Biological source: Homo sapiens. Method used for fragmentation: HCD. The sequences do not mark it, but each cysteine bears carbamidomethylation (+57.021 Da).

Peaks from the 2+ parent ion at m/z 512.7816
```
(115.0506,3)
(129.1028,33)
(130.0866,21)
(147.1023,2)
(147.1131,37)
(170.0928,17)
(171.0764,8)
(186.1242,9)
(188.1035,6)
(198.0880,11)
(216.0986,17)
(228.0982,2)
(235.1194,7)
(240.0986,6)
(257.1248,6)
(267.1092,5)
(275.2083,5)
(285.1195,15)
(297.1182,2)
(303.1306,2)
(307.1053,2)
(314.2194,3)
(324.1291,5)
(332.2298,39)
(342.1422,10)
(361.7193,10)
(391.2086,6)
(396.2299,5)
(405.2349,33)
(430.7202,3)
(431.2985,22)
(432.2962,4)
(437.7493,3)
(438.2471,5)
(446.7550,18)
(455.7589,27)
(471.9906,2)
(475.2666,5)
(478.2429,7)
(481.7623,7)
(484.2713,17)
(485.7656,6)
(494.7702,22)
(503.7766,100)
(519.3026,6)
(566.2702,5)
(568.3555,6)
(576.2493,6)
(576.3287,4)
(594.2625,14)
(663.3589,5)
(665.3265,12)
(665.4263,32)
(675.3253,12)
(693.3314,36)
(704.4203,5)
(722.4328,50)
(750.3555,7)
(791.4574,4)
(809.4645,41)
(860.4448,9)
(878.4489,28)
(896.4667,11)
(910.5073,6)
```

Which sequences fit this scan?
GGTSGPHVGKK
Estimated probability: 99%

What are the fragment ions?
b2 115.0506
y1-18 129.1028
y1-17 130.0866
y1 147.1131
int(GK) 186.1242
a3 188.1035
b3-18 198.0880
b3 216.0986
int(PH) 235.1194
y2 275.2083
b4-18 285.1195
b4 303.1306
y3-18 314.2194
y3 332.2298
b5-18 342.1422
y7^2+ 361.7193
int(GPHV) 391.2086
y8-18^2+ 396.2299
y8^2+ 405.2349
b10-18^2+ 430.7202
y4 431.2985
y9-18^2+ 446.7550
y9^2+ 455.7589
y10-18^2+ 475.2666
y10^2+ 484.2713
parent-18^2+ 503.7766
int(PHVGK) 519.3026
a7 566.2702
y5 568.3555
b7-18 576.2493
b7 594.2625
b8-18 675.3253
b8 693.3314
y7 722.4328
b9 750.3555
y8-18 791.4574
y8 809.4645
b10-18 860.4448
b10 878.4489
y9 910.5073